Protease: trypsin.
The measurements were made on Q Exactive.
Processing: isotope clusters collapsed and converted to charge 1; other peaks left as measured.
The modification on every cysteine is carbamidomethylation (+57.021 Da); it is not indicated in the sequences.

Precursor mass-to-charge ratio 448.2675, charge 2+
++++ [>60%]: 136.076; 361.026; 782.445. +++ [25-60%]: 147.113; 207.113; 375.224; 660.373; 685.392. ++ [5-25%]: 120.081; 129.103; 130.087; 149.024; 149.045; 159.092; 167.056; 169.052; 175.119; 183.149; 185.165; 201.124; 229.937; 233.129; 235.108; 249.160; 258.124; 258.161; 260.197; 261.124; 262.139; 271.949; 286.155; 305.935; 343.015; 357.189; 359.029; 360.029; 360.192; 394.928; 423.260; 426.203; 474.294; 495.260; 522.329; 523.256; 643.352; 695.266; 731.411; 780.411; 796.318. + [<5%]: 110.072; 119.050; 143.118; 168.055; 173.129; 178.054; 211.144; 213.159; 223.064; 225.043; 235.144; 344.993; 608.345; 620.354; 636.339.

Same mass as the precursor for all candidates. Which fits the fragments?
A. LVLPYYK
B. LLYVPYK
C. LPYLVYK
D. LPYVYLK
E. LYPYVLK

Option D. b and y ions matched in the spectrum: 3 for A, 2 for B, 5 for C, 8 for D and 5 for E.

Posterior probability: 0.99
Assignments: 136.076 imm Y; 782.445 y6; 685.392 y5; 147.113 y1; 129.103 y1-H2O; 360.192 internal PYV; 522.329 y4; 731.411 b6-H2O; 423.260 y3; 130.087 y1-NH3; 260.197 y2; 523.256 internal PYVY; 183.149 a2; 426.203 internal YVY; 636.339 b5; 608.345 a5; 211.144 b2